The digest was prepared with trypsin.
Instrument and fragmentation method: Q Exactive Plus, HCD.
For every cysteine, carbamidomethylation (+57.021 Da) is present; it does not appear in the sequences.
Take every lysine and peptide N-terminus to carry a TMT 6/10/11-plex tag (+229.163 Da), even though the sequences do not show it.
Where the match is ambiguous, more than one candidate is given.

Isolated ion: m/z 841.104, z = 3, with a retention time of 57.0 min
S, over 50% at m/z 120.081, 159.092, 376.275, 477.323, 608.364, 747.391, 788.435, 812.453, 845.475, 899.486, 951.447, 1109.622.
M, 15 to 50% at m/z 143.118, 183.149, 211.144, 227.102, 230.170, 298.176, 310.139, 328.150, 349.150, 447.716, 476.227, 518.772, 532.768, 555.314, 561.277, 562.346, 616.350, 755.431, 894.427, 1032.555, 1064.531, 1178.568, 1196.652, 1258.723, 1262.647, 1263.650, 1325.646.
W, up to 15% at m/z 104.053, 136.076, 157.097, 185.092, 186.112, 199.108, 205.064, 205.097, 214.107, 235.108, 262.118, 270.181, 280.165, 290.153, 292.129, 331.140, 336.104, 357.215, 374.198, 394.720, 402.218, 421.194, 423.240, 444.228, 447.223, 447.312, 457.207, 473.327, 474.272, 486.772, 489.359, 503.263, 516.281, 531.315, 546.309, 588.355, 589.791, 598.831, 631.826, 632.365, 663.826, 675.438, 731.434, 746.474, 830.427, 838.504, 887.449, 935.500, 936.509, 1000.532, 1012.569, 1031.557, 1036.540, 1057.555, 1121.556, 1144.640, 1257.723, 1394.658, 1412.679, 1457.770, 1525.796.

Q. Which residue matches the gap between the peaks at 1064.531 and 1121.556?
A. For a gap of 57.025, the match is glycine (G), with residue mass 57.021.

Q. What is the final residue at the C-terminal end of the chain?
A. It is lysine (K).

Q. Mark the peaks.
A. 376.275 y1; 1109.622 y8; 899.486 y6; 120.081 imm(F); 477.323 y2; 608.364 y3; 812.453 y5; 747.391 b5; 951.447 b7; 616.350 b4; 183.149 int(PL-CO); 230.170 whole tag; 555.314 y8++; 894.427 b6; 298.176 int(SPL); 211.144 int(PL); 1064.531 b8; 755.431 y4; 1196.652 y9; 1178.568 b10; 1325.646 b11; 349.150 int(GGFS); 1412.679 b12; 503.263 b3; 1036.540 a8; 205.064 int(M[Oxidation]G); 104.053 imm(M); 292.129 int(GFS); 1457.770 y12; 185.092 int(SP); 402.218 b2; 235.108 int(FS); 546.309 y8-H2O++; 887.449 b7-CH4SO; 280.165 int(SPL-H2O); 1000.532 b8-CH4SO; 1012.569 y7; 1121.556 b9; 830.427 b6-CH4SO; 262.118 int(GGF); 336.104 int(MM[Oxidation]G); 1057.555 b9-CH4SO; 598.831 y9++; 588.355 a4; 157.097 int(SP-CO); 205.097 int(GF); 1394.658 b12-H2O

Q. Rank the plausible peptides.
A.
1. GDTIMM[Oxidation]GIGGFSPLSGFMTK (confident)